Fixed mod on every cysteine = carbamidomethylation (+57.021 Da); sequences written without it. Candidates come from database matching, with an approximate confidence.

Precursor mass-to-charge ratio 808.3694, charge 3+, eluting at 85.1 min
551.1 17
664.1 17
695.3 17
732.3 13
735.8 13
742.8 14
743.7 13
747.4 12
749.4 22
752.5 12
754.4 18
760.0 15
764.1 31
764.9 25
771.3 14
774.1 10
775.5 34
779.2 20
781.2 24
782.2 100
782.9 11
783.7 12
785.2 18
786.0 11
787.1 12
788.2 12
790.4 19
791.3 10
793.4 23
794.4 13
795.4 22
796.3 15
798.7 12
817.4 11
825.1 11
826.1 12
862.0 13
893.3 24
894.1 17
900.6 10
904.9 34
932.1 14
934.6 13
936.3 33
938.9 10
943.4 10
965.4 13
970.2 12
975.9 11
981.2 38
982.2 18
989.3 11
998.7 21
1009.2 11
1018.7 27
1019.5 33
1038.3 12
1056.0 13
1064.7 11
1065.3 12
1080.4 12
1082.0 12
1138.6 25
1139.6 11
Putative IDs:
1. AGAEGSSNVFSMFDQ(+0.98)TQIQEFK at M+1: 0.35
2. AGAEGSSNVFSMFDQTQIQ(+0.98)EFK at M+1: 0.05
3. none of these: 0.60
Annotation (first sequence):
ion	m/z
y4	551.1
y5	664.1
y7	893.3
y15²⁺	932.1
b18²⁺	936.3
y17²⁺	1019.5

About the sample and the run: The proteins were cleaved with trypsin. Spectra were acquired by CID fragmentation. Fragments were measured at unit resolution, so match them within 0.5 m/z.